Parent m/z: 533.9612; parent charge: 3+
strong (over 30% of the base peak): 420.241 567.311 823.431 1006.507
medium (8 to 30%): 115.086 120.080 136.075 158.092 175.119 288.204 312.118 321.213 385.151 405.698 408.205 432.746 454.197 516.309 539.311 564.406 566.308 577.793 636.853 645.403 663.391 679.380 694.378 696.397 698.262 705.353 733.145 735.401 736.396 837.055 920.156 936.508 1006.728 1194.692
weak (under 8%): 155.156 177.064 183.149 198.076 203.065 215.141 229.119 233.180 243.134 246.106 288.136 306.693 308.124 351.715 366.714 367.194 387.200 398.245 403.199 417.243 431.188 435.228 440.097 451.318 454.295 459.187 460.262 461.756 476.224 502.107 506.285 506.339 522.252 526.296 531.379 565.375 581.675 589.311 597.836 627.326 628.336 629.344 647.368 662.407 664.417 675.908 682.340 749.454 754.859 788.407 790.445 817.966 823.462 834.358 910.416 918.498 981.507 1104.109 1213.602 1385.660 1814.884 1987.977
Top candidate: [TMTpro]-DFPLSGYVELR
Match confidence: 0.99
Matched intensity: 38%; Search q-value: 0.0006; Species: Homo sapiens; Stretches of unproven order: none
What each peak is:
ion	m/z
y1	175.119
y2	288.204
y3	417.243
y4	516.309
y5	679.380
y6	736.396
y7	823.431
y8	936.508
b1	420.241
b2	567.311
y1-NH3	158.092
y8-H2O	918.498
a2	539.311
int SGY	308.124
imm. F	120.080
imm. Y	136.075

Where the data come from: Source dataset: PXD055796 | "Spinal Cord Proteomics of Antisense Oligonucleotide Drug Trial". In terms of species, the sample is from Homo sapiens. Experimental condition: run type: fraction series; material: spinal cord tissue; extract: high-pH reversed-phase peptide fraction; fraction: 87. Protease for the digest: trypsin. The instrument in this experiment was Orbitrap Astral; ions were fragmented by HCD.